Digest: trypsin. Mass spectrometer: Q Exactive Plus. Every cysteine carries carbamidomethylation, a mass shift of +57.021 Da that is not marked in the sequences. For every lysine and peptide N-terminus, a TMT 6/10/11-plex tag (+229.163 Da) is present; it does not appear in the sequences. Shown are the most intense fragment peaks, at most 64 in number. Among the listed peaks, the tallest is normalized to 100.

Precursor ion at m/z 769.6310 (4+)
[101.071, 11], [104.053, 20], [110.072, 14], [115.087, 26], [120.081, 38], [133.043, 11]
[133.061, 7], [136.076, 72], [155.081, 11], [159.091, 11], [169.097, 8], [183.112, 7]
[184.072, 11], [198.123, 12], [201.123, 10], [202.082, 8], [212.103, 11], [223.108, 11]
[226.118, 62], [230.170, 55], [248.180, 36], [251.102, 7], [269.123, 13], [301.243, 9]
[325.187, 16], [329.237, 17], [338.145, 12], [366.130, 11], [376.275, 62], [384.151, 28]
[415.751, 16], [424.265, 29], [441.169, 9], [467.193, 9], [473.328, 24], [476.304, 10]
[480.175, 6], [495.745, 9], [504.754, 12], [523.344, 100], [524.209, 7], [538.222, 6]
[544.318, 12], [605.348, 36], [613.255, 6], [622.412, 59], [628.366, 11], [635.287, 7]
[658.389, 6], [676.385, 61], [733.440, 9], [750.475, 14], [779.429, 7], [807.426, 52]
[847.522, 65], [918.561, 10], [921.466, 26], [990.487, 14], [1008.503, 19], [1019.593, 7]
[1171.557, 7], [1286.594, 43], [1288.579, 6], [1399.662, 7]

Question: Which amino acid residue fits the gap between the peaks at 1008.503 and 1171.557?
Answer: That is a gap of 163.054, so it matches tyrosine (Y) (residue mass 163.063).

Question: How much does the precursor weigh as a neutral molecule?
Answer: Mass (neutral) 3074.495 Da, computed as (m/z − 1.00728) × 4.

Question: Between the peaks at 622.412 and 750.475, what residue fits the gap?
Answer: The observed gap, 128.063, agrees with the residue mass of glutamine (Q), 128.059.

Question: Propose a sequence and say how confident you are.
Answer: VFEAMNSYDLGCGPGGGDTAPQVFK
Est. probability: 0.99
Also possible: nothing close

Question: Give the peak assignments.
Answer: 101.071: imm Q; 104.053: imm M; 120.081: imm F; 133.043: imm C(cam); 136.076: imm Y; 155.081: int. GP; 169.097: int. AP; 184.072: int. NS-H2O; 198.123: int. PQ-CO; 202.082: int. NS; 212.103: int. GPG; 223.108: int. SY-CO; 226.118: int. PQ; 230.170: cleaved tag; 251.102: int. SY; 269.123: int. GPGG; 301.243: a1; 325.187: int. PQV; 329.237: b1; 366.130: int. SYD; 376.275: y1; 384.151: int. PGGGD; 415.751: y5-NH3++; 424.265: y5++; 476.304: b2; 480.175: int. NSYD; 523.344: y2; 605.348: b3; 622.412: y3; 676.385: b4; 733.440: y4-NH3; 750.475: y4; 779.429: a5; 807.426: b5; 847.522: y5; 918.561: y6; 921.466: b6; 990.487: b7-H2O; 1008.503: b7; 1019.593: y7; 1171.557: b8; 1286.594: b9; 1399.662: b10

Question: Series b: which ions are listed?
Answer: b1, b2, b3, b4, b5, b6, b7, b8, b9 and b10.

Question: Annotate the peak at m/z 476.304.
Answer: m/z 476.304 = b2; the first 2 residues (VF), charge 1+.

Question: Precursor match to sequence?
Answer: Error +2.1 ppm vs. calculated m/z 769.6294.